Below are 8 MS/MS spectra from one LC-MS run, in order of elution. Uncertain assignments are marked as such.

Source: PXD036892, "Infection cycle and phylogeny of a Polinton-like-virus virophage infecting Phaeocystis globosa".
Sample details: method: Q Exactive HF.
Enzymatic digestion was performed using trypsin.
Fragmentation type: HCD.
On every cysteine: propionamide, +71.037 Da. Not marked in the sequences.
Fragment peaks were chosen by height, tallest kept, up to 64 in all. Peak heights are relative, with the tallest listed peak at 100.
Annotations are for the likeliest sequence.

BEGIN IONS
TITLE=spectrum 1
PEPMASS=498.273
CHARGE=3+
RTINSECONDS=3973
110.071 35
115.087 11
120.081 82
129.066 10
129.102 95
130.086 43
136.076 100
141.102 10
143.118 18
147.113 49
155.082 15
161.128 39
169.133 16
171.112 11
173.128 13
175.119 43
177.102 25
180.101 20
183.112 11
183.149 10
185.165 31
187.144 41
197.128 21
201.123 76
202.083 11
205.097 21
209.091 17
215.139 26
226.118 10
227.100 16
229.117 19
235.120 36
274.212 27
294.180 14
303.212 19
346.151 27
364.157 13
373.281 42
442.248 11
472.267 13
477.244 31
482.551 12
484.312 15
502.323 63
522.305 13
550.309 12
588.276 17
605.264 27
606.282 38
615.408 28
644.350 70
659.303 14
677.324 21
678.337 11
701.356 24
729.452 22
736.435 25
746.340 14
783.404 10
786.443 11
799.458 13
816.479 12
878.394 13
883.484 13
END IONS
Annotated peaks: -
Best candidate: unknown

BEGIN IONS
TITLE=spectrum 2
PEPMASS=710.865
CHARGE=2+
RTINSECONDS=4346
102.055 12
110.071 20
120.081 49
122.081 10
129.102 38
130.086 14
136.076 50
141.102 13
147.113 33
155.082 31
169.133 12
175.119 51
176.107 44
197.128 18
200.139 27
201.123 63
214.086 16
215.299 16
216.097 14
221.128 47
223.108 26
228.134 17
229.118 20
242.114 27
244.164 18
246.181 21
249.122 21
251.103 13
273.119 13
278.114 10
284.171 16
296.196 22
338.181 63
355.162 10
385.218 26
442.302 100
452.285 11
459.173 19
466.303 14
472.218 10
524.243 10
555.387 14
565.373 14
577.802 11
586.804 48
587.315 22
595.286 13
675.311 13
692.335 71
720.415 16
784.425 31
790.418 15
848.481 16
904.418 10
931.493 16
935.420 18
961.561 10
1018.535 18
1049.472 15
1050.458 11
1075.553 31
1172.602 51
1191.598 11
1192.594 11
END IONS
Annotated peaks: y1 175.119, y6 720.415, y7 848.481, y8 961.561, y10 1191.598, b2 229.118, b4 459.173, y10-H2O++ 587.315, a2 201.123, immonium F 120.081, y10 M+1 1192.594
Best candidate: DIDDIQNFGVKR as its M+1 isotope 0.55

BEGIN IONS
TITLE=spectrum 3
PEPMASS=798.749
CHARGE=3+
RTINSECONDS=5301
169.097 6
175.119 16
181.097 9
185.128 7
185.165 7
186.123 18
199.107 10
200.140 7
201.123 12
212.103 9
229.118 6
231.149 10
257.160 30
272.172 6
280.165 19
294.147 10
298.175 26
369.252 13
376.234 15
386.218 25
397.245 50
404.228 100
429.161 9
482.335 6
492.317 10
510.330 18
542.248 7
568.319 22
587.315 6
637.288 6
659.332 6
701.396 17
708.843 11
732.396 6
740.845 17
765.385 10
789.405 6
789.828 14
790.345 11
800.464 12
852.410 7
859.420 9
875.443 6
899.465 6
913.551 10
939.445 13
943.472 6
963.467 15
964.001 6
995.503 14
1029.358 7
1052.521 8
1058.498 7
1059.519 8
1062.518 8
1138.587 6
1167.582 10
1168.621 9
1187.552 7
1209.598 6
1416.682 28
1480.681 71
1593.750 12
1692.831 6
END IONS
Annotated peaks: y2 294.147, y3++ 212.103, y5 637.288, y6 765.385, y7 852.410, y8 939.445, y9 1052.521, y13 1480.681, y13++ 740.845, y14 1593.750, y15 1692.831, y18++ 995.503, b3 257.160, b4 404.228, b7 701.396, b8 800.464, b9 913.551, y8-CH4SO 875.443, y13-CH4SO 1416.682, y13-CH4SO++ 708.843, b4-H2O 386.218, a4 376.234, PT-H2O internal 181.097, GK internal 186.123, PT internal 199.107, TV internal 201.123, DL internal 229.118, PTV-H2O internal 280.165, PTV internal 298.175, PTVV internal 397.245, PSED internal 429.161, PTVVL internal 510.330, PSEDL internal 542.248
Best candidate: AGKFPTVVLPSEDLSSKVDEM[Oxidation]K as its M+1 isotope 0.99
Mods: oxidation on M21 | Share of listed intensity explained: 70% | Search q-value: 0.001 | Source protein: Ribosomal protein (PANT1444_LOCUS17041, A0A7S0F5E8) | Protein positions: 143-164 | Residues whose order the peaks leave open: A1-K3, P5-V7, P10-D13, V18-D19, M21-K22

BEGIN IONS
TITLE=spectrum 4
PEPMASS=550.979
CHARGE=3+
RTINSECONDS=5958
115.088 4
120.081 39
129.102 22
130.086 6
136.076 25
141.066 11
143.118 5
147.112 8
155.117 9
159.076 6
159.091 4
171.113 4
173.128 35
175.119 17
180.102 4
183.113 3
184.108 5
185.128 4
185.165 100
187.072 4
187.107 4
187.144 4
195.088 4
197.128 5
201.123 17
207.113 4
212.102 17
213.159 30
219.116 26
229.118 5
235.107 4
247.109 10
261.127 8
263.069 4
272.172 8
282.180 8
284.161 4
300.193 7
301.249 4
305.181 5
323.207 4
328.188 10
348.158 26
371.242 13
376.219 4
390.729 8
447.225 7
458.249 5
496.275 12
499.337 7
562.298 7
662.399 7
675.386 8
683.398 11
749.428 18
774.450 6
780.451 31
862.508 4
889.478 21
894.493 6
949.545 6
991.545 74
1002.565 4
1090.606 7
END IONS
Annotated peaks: y1 175.119, y2 272.172, y3 458.249, y5 683.398, y6 780.451, y6++ 390.729, y7 894.493, y8 991.545, y8++ 496.275, y9 1090.606, b2 213.159, b3 300.193, b3-H2O 282.180, a2 185.165, SL-CO internal 173.128, SL-H2O internal 183.113, PN-CO internal 184.108, VS internal 187.107, VP internal 197.128, SL internal 201.123, PN internal 212.102, M[Oxidation]V-CO internal 219.116, M[Oxidation]V internal 247.109, LM[Oxidation] internal 261.127, PPK internal 323.207, SLM[Oxidation] internal 348.158, VSLM[Oxidation] internal 447.225, immonium W 159.091
Best candidate: LVSLM[Oxidation]VPNPPKWPR as its M+1 isotope 0.99
Mods: oxidation on M5 | Share of listed intensity explained: 62% | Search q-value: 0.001 | Residues whose order the peaks leave open: L1-V2, L4-M5, P10-K11

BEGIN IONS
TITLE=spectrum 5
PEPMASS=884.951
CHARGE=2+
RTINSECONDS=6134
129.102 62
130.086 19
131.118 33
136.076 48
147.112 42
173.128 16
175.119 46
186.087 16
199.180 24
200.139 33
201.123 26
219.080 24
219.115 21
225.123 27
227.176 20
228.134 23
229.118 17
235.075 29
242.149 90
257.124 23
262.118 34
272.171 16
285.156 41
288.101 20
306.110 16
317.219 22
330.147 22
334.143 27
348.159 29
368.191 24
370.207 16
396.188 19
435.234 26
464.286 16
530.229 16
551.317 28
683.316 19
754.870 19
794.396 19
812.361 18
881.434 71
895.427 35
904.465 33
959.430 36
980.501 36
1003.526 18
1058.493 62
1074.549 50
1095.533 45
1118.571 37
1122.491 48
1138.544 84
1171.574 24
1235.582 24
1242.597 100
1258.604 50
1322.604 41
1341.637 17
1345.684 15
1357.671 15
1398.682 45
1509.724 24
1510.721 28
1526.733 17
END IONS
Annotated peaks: y1 147.112, y3 317.219, y4 464.286, y5 551.317, y7 794.396, y8 881.434, y9 980.501, y10 1095.533, y11 1242.597, y13 1398.682, y14 1526.733, b2 242.149, b3 370.207, y1-H2O 129.102, y1-NH3 130.086, y14-NH3 1509.724, y14-H2O++ 754.870, b2-NH3 225.123, QGV internal 285.156, y14-NH3 M+1 1510.721
Best candidate: IQQGVFDVSNESFGIK as its M+1 isotope 0.99
Mods: none | Share of listed intensity explained: 38% | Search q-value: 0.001 | Source protein: Uncharacterized protein (PANT1444_LOCUS762, A0A7S0DZC7) | Protein positions: 171-186 | Residues whose order the peaks leave open: I1-Q2, G4-V5, N10-E11, G14-I15

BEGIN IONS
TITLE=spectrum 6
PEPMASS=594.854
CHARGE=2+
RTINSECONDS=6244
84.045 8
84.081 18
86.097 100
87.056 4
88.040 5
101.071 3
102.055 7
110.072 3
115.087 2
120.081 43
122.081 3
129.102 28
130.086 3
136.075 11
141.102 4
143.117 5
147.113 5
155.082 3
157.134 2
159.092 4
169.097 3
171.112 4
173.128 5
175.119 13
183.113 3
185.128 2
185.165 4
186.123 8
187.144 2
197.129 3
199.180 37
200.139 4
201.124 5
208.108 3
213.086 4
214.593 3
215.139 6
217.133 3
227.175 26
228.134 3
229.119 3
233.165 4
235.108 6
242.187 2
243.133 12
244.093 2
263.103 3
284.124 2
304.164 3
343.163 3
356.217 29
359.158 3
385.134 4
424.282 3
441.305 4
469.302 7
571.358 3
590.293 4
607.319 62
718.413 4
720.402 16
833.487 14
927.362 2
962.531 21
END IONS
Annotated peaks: -
Best candidate: no confident match

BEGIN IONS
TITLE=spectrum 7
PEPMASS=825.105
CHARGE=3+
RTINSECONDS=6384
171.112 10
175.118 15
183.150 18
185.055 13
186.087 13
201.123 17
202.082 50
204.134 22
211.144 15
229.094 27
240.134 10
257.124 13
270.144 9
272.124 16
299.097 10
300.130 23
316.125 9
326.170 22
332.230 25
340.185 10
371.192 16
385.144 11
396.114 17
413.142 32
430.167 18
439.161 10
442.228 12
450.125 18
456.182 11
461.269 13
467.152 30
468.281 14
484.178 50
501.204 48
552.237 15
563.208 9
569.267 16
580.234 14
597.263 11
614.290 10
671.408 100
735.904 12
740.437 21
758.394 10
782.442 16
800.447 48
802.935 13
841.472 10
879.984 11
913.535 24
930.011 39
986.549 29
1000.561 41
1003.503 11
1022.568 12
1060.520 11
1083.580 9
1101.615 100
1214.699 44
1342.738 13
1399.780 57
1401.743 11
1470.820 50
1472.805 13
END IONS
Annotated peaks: y2 204.134, y3 332.230, y4 461.269, y6 671.408, y7 800.447, y8 913.535, y9 1000.561, y10 1101.615, y11 1214.699, y13 1399.780, y14 1470.820, y14++ 735.904, y18++ 930.011, y19++ 986.549, b2 202.082, b3 316.125, b4 430.167, b5 501.204, b6 614.290, y7-H2O 782.442, b2-NH3 185.055, b3-NH3 299.097, b4-NH3 413.142, b5-NH3 484.178, b6-NH3 597.263, VA internal 171.112, PL-CO internal 183.150, NA internal 186.087, TV internal 201.123, PL internal 211.144, NN internal 229.094, AGQ internal 257.124, NNA internal 300.130, IEP internal 340.185, PLEK internal 468.281
Best candidate: SNNNAITSTVAGQITSIEPLEKGK as its M+1 isotope 0.99
Mods: none | Share of listed intensity explained: 72% | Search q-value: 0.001 | Source protein: Cytochrome f (petA, A0A891ZPR1) | Protein positions: 195-218 | Residues whose order the peaks leave open: S1-N2, T7-V10, G12-Q13, P19-L20, G23-K24

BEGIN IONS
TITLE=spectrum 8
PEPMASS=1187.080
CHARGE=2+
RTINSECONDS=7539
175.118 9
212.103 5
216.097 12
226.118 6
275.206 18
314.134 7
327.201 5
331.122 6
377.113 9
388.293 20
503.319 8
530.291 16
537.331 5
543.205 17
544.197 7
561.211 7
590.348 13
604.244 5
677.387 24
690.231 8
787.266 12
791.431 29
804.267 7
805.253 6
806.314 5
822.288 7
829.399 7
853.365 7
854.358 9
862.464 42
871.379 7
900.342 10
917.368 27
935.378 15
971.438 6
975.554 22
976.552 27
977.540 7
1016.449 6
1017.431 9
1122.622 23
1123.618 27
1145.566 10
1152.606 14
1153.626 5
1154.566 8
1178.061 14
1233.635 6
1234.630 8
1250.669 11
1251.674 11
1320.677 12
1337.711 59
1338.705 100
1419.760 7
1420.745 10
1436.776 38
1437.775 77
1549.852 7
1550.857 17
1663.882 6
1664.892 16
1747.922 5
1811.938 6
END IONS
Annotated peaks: y2 275.206, y3 388.293, y4 503.319, y5 590.348, y6 677.387, y7 791.431, y8 862.464, y9 975.554, y10 1122.622, y11 1250.669, y12 1337.711, y13 1436.776, y14 1549.852, y15 1663.882, b5 561.211, b7 822.288, b8 935.378, y11-NH3 1233.635, y12-NH3 1320.677, y13-NH3 1419.760, b3-H2O 314.134, b5-H2O 543.205, b5-NH3 544.197, b6-H2O 690.231, b7-H2O 804.267, b7-NH3 805.253, b8-CH4SO 871.379, b8-H2O 917.368, b9-H2O 1016.449, b9-NH3 1017.431, TN internal 216.097, NIV internal 327.201, TND internal 331.122, NDM[Oxidation] internal 377.113, y9 M+1 976.552, y10 M+1 1123.618, y11-NH3 M+1 1234.630, y11 M+1 1251.674, y12 M+1 1338.705, y13 M+1 1437.775, y14 M+1 1550.857, y15 M+1 1664.892
Best candidate: ETTNDM[Oxidation]NIVSQFLANSSDLKK as its M+2 isotope 0.99
Mods: oxidation on M6 | Share of listed intensity explained: 81% | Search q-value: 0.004 | Residues whose order the peaks leave open: E1-D5